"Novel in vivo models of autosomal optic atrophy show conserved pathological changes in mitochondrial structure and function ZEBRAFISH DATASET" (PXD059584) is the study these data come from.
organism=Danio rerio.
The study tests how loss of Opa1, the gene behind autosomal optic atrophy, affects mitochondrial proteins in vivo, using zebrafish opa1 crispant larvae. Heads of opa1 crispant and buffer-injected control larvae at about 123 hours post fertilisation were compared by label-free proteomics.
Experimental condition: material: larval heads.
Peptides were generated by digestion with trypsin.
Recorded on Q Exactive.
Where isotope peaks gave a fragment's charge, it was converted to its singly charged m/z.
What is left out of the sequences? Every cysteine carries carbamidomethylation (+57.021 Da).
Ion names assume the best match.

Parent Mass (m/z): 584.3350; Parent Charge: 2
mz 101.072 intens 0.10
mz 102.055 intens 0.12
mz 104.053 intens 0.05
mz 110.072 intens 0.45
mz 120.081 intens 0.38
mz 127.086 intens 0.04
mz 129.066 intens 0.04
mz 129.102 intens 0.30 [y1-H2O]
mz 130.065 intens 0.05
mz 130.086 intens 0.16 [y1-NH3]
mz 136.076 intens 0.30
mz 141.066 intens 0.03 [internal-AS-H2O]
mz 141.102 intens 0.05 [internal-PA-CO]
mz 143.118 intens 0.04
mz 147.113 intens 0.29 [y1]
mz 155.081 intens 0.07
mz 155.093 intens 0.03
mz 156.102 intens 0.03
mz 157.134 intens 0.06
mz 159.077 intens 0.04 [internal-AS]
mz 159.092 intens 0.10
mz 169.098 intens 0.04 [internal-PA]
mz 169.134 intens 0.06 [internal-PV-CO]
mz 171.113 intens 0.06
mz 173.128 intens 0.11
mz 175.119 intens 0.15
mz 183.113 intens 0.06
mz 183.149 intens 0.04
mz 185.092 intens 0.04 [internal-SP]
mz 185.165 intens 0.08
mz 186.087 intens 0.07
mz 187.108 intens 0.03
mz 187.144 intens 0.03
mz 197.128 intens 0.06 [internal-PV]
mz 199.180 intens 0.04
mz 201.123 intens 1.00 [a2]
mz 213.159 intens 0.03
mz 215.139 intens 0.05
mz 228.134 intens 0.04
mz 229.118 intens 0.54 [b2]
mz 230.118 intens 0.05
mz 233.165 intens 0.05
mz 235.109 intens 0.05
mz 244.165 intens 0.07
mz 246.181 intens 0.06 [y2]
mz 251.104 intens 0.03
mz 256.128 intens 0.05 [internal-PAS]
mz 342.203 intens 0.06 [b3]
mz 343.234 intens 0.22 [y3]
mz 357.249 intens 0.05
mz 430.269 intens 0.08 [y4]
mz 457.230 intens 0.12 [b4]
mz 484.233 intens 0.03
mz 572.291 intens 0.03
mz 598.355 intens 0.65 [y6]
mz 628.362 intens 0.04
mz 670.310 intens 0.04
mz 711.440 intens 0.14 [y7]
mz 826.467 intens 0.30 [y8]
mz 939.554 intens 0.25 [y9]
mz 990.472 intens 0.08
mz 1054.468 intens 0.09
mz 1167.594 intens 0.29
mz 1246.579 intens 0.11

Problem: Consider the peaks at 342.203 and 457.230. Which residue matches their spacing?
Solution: The observed gap, 115.027, agrees with the residue mass of aspartate (D), 115.027.

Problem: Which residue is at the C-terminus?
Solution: Lysine [K].

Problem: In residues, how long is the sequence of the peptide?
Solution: Length: 11 residues.

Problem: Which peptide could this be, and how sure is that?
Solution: DIIDIPASPVK (high)

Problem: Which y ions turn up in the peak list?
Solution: y1, y2, y3, y4, y6, y7, y8 and y9.

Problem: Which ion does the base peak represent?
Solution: Peak at m/z 201.123, assigned a2: the first 2 residues (DI), charge 1+, minus CO.

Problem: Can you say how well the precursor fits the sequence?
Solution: Error in ppm: +0.6 (calculated m/z 584.3346).

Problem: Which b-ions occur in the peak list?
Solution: b2, b3 and b4.